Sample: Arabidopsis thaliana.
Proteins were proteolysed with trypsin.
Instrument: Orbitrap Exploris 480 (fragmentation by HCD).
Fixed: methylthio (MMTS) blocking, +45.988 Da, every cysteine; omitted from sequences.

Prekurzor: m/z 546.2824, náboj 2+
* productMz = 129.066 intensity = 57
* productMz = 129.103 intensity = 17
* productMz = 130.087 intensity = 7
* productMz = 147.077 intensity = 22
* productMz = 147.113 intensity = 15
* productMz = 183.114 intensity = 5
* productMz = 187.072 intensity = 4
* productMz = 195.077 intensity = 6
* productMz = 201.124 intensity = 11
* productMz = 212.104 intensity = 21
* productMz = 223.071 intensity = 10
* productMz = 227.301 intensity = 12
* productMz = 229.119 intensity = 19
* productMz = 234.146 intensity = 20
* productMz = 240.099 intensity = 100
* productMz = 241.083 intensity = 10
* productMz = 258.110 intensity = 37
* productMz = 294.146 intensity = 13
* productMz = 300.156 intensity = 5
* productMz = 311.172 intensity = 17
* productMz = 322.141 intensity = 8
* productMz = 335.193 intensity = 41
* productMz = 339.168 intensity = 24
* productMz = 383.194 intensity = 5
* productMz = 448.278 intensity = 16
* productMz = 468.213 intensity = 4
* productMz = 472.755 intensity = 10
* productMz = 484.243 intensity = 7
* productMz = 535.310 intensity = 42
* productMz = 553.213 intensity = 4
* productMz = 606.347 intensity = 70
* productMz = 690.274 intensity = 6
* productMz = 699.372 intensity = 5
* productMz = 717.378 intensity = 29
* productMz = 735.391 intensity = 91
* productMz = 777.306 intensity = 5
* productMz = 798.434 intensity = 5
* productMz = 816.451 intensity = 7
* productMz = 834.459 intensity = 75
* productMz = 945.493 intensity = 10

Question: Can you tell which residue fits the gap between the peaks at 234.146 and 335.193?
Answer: The spacing of 101.047 matches threonine (T), whose residue mass is 101.048.

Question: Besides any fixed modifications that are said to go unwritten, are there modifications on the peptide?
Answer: No.

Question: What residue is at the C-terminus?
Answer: Residue: lysine (K).

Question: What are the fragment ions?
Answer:
* 147.11 = y1
* 234.15 = y2
* 335.19 = y3
* 448.28 = y4
* 535.31 = y5
* 606.35 = y6
* 735.39 = y7
* 834.46 = y8
* 258.11 = b2
* 129.10 = y1-H2O
* 130.09 = y1-NH3
* 717.38 = y7-H2O
* 816.45 = y8-H2O
* 945.49 = y9-NH3
* 472.76 = y9-H2O(2+)
* 240.10 = b2-H2O
* 241.08 = b2-NH3
* 339.17 = b3-H2O
* 468.21 = b4-H2O
* 183.11 = int SL-H2O
* 201.12 = int SL
* 229.12 = int VE
* 300.16 = int VEA

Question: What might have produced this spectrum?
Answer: EQVEASLTSK
Certainty: secure, 99%
Also possible: -